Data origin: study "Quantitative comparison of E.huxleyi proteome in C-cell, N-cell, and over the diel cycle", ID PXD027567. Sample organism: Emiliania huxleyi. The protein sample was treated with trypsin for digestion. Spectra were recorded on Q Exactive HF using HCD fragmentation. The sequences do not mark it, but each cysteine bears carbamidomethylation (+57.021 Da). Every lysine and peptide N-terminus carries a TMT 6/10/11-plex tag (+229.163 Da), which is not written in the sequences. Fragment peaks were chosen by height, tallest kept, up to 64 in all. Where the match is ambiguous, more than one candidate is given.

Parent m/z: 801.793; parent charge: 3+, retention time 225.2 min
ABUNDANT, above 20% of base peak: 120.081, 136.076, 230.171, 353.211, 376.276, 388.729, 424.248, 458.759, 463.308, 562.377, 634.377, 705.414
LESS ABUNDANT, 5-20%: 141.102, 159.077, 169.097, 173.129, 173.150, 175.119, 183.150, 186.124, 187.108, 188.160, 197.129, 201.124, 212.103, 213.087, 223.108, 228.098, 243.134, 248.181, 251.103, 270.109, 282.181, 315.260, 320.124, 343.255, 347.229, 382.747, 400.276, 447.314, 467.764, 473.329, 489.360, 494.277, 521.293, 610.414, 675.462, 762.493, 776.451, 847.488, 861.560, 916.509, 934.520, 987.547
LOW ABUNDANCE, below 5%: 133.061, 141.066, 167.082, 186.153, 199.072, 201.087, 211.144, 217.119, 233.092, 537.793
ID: AGYLAAASASSYSLVSLVSK, near certain, 99%
Chemical formula: C103[13C]8H181N23[15N]2O33
Monoisotopic mass: 2402.3463 Da
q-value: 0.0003
From protein: Enoyl-ACP reductase (EMIHUDRAFT_462385, R1DPI9)
Location: 188-207
Protein's organism: Emiliania huxleyi
Residues whose order the peaks leave open: A1-Y3, A9-L14
Peaks accounted for: y1 at 376.276; y2 at 463.308; y3 at 562.377; y4 at 675.462; y5 at 762.493; y6 at 861.560; b3 at 521.293; b4 at 634.377; b5 at 705.414; b6 at 776.451; b7 at 847.488; b8 at 934.520; b8-18 at 916.509; b9-18 at 987.547; int(AS-18) at 141.066; int(AS) at 159.077; int(VS-18) at 169.097; int(SL-28) at 173.129; int(VS) at 187.108; int(SL) at 201.124; int(SY-28) at 223.108; int(SY-18) at 233.092; int(SY) at 251.103; imm(Y) at 136.076; tag ion at 230.171